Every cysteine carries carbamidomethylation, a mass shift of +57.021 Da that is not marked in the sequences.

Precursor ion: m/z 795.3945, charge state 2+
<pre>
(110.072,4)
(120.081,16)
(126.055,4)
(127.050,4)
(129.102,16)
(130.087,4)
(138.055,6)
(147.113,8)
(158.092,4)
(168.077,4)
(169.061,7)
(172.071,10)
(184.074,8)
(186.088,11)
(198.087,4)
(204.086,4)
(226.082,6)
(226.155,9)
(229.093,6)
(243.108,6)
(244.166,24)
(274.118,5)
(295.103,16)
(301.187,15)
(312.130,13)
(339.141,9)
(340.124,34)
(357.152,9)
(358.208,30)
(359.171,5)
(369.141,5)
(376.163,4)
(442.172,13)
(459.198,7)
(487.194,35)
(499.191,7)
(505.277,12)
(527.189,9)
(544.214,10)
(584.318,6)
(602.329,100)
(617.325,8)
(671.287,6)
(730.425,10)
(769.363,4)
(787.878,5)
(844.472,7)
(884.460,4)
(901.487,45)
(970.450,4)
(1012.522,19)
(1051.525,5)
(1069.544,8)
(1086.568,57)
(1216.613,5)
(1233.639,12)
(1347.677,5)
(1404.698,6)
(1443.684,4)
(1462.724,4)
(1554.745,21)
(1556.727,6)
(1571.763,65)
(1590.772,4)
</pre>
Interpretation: QGGNFGQGNKPFGGPK (prob. 0.99)
PTMs: none
Molecular formula: C70H104N22O21
Calculated mass: 1588.7746 Da
Matched intensity: 72%
Neutral mass: 1588.774 Da
Residues the ladder does not order: Q1-G2, G6-Q7
Identified fragments: {"602.33": "y6", "1086.57": "y11", "901.49": "y9", "487.19": "b5-NH3", "340.12": "b4-NH3", "358.21": "y4", "244.17": "y2", "1012.52": "y10-NH3", "129.10": "y1-H2O", "120.08": "imm(F)", "301.19": "y3", "1233.64": "y12", "505.28": "y5", "186.09": "b2", "544.21": "b6-NH3", "730.43": "y7", "172.07": "int(GN)", "357.15": "b4", "226.16": "y2-H2O", "339.14": "b4-H2O", "147.11": "y1", "617.33": "y12++", "1069.54": "y11-NH3", "844.47": "y8", "169.06": "b2-NH3", "671.29": "b7-H2O", "1404.70": "y14", "243.11": "b3", "229.09": "int(GGN)", "226.08": "b3-NH3", "1216.61": "y12-NH3", "359.17": "int(PFGG)", "1347.68": "y13", "970.45": "b10-H2O", "1443.68": "b15", "884.46": "y9-NH3", "168.08": "b2-H2O", "376.16": "int(GGNF)", "130.09": "y1-NH3", "158.09": "a2"}

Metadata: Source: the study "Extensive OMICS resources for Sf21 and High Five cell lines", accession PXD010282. Species in the dataset: Spodoptera frugiperda and Trichoplusia ni. The digest was prepared with trypsin. Fragment m/z values are singly charged equivalents where a charge could be assigned, and as recorded otherwise.